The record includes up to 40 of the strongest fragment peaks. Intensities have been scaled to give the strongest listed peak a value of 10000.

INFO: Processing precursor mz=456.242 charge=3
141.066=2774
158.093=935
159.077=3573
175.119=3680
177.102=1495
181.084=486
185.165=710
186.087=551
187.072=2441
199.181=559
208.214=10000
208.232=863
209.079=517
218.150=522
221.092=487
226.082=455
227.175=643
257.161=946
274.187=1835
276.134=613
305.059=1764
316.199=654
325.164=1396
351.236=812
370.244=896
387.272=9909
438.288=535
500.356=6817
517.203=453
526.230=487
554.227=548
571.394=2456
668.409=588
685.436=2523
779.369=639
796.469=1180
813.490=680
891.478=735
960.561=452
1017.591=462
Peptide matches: {"GEYGFQNAILVR": "50%", "GEYGFQNALIVR": "50%"}
I/L variants: identical fragment masses.
Precursor neutral mass: 1365.704 Da
Identified fragments, assuming the first: 158.093 y1-NH3; 159.077 a2; 175.119 y1; 186.087 internal NA; 187.072 b2; 199.181 internal IL-CO; 221.092 internal YG; 227.175 internal IL; 257.161 y2-NH3; 274.187 y2; 276.134 internal FQ; 370.244 y3-NH3; 387.272 y3; 500.356 y4; 526.230 a5; 554.227 b5; 571.394 y5; 668.409 y6-NH3; 685.436 y6; 796.469 y7-NH3; 813.490 y7; 960.561 y8; 1017.591 y9

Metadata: The sample is from Mus musculus. The sample: material: cerebrospinal fluid. Enzyme used for proteolysis: trypsin. Acquisition: HCD on Q Exactive HF.